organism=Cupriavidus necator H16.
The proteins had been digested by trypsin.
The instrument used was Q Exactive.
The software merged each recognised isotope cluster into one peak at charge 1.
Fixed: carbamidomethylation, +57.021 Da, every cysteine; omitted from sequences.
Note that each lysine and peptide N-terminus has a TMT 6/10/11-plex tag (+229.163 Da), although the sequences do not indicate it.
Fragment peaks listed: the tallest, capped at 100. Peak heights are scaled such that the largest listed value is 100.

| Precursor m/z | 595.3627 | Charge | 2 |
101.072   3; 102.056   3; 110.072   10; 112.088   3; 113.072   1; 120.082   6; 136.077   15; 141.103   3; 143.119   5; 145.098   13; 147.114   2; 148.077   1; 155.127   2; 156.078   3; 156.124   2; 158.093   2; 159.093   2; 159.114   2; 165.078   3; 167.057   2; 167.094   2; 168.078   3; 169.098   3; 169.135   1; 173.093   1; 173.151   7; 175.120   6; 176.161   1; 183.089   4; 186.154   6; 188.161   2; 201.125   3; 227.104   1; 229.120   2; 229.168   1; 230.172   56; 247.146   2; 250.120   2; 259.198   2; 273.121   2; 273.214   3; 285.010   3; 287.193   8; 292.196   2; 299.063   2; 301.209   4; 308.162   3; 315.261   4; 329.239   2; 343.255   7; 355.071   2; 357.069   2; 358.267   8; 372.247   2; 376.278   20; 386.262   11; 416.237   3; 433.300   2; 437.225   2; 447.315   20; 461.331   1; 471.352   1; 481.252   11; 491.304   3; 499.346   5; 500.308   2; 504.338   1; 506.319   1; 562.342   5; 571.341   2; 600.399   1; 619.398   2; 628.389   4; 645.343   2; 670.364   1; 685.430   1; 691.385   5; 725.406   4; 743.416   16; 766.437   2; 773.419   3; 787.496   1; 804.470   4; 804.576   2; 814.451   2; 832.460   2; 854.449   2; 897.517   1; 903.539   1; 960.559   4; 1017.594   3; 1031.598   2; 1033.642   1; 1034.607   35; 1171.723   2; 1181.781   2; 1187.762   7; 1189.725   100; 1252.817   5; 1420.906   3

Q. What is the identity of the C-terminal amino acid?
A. Lysine, i.e. K.

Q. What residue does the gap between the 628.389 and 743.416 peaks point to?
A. The residue mass of aspartate (D) is 115.027, which matches the gap of 115.027.

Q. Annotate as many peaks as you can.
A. {"y1": 376.278, "y2": 447.315, "y3": 562.342, "y4": 691.385, "y5": 804.470, "y6": 903.539, "b1": 287.193, "b2": 386.262, "b3": 499.346, "b4": 628.389, "b5": 743.416, "b6": 814.451, "b5-H2O": 725.406, "a1": 259.198, "a2": 358.267, "a3": 471.352, "p": 1189.725, "E immonium": 102.056, "whole tag": 230.172}

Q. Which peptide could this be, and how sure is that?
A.
1. GVIEDAK | 99%

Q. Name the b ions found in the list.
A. b1, b2, b3, b4, b5 and b6.

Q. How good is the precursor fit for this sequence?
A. Expected m/z 595.3633; deviation -1.0 ppm.